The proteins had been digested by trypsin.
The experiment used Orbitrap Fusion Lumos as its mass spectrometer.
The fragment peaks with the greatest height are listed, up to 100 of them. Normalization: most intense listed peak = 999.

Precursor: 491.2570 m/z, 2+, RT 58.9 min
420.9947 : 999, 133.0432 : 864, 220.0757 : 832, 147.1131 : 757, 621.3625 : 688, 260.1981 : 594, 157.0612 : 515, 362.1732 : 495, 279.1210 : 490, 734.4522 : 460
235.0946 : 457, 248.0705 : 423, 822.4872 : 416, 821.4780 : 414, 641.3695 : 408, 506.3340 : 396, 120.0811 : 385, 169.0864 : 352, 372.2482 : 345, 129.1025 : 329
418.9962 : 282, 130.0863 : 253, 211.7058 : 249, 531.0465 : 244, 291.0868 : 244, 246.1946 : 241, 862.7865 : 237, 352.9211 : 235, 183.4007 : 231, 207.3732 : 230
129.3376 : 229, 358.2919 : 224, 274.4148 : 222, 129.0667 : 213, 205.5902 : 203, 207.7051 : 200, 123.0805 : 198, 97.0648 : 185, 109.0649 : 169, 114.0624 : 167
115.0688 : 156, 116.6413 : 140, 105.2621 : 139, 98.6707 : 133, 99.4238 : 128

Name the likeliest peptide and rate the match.
C[Carbamidomethyl]SIDVFLK (confident, 99%)

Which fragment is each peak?
120.0811 (immonium F); 129.1025 (y1-H2O); 130.0863 (y1-NH3); 133.0432 (a1); 147.1131 (y1); 220.0757 (a2); 248.0705 (b2); 260.1981 (y2); 362.1732 (int DVF); 506.3340 (y4); 621.3625 (y5); 734.4522 (y6); 821.4780 (y7); 822.4872 (y7 iso1)

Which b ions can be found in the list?
b2.

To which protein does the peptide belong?
Cytoadherence linked asexual protein 9 (PBANKA_0836300, A0A509APB1), residues 1227 to 1234.

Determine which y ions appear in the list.
y1, y2, y4, y5, y6 and y7.